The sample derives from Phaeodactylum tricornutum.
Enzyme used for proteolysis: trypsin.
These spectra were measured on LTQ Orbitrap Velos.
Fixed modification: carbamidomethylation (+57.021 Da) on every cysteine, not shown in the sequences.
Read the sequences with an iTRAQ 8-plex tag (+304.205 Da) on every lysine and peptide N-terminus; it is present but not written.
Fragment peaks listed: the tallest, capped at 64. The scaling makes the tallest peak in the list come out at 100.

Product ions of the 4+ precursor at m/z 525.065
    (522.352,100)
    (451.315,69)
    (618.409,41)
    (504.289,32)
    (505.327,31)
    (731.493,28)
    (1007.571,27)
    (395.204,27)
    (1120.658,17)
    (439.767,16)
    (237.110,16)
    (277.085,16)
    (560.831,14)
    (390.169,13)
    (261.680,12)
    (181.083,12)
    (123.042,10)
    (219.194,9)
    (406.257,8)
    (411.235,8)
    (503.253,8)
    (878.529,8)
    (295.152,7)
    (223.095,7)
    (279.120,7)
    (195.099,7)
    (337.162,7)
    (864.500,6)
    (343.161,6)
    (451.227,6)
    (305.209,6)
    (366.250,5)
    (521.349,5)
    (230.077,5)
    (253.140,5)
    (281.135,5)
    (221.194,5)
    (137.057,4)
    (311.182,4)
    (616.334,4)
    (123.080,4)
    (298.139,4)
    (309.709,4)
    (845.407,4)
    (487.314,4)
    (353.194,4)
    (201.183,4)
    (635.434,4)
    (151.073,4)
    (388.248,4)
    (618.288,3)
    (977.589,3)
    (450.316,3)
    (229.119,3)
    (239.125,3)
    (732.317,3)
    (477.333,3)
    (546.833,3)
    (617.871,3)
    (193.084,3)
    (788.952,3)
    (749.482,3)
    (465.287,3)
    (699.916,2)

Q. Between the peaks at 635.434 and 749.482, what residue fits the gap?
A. The residue matching the gap of 114.048 is asparagine (N), residue mass 114.043.

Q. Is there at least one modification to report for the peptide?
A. The answer is yes: oxidation on M5 and deamidation on N9.

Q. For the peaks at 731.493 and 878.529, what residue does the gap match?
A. Gap 147.036: methionine (M) with oxidation, residue mass 147.035.

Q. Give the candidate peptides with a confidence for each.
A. TVLIM[Oxidation]ELIN[Deamidated]NIAK
Certainty: 0.85
Runners-up: TVLIM[Oxidation]ELINN[Deamidated]IAK (0.10)
The site of the modification is ambiguous.

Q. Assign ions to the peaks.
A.
- 451.32: y1
- 522.35: y2
- 261.68: y2++
- 635.43: y3
- 749.48: y4
- 864.50: y5
- 977.59: y6
- 406.26: b1
- 505.33: b2
- 618.41: b3
- 731.49: b4
- 878.53: b5
- 1007.57: b6
- 1120.66: b7
- 309.71: y3-NH3++
- 487.31: b2-H2O
- 477.33: a2
- 229.12: int(IN[Deamidated])
- 230.08: int(N[Deamidated]N)
- 277.09: int(M[Oxidation]E)
- 343.16: int(IN[Deamidated]N)
- 390.17: int(IM[Oxidation]E)
- 503.25: int(LIM[Oxidation]E)
- 305.21: tag ion

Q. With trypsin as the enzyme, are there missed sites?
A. Count: 0.

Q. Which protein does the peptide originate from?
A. ATP synthase subunit beta, chloroplastic (atpB, A0T0D2), residues 163 to 175.